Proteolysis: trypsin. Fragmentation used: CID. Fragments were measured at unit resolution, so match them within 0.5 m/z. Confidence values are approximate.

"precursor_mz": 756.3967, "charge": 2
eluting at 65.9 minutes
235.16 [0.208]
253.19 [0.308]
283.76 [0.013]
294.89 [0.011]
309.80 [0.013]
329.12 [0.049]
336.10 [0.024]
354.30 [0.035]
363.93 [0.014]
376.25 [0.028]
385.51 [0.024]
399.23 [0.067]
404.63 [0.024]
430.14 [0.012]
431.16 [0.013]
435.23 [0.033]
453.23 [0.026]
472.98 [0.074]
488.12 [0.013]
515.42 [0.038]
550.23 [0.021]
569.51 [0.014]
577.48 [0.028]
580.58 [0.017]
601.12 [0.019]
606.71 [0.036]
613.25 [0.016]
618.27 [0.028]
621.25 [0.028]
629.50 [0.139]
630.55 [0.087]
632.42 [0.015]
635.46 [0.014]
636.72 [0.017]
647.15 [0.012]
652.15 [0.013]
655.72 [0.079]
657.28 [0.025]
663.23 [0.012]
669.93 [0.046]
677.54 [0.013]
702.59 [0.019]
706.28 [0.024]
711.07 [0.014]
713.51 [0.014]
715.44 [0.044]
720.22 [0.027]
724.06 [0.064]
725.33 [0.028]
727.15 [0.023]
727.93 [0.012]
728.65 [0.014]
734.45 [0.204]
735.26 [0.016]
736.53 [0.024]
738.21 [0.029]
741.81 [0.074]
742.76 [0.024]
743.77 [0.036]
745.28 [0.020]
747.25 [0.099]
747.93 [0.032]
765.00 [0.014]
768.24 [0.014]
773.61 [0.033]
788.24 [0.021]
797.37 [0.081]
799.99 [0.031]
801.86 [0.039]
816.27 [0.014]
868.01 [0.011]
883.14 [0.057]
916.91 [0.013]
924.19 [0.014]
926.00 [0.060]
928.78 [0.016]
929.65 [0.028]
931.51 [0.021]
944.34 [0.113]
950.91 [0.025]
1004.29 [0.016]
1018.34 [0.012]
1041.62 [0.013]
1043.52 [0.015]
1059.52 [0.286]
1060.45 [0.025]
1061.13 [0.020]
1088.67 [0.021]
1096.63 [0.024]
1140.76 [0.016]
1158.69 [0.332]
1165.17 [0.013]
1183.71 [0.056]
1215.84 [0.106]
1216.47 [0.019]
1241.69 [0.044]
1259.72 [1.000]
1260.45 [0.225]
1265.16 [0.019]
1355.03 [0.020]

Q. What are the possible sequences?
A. [TMT6plex]-VWNPAFDVTPH - near certain

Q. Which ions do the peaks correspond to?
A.
y2-H2O 235.16
y2 253.19
b1 329.12
y3 354.30
y4-H2O 435.23
y4 453.23
b2 515.42
y5-H2O 550.23
b3 629.50
y6 715.44
parent-H2O++ 747.25
b5 797.37
b6 944.34
b7 1059.52
b7 M+1 1060.45
b8 1158.69
y10 1183.71
b9-H2O 1241.69
b9 1259.72

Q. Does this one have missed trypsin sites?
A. The peptide contains none.

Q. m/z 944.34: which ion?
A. m/z 944.34 is labelled b6, which refers to the first 6 residues (VWNPAF), charge 1+.

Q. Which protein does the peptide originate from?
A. Methylthioribose-1-phosphate isomerase (MRI1, Q9BV20, Homo sapiens), residues 320 to 330 (not unique: other genes encoding it, 1).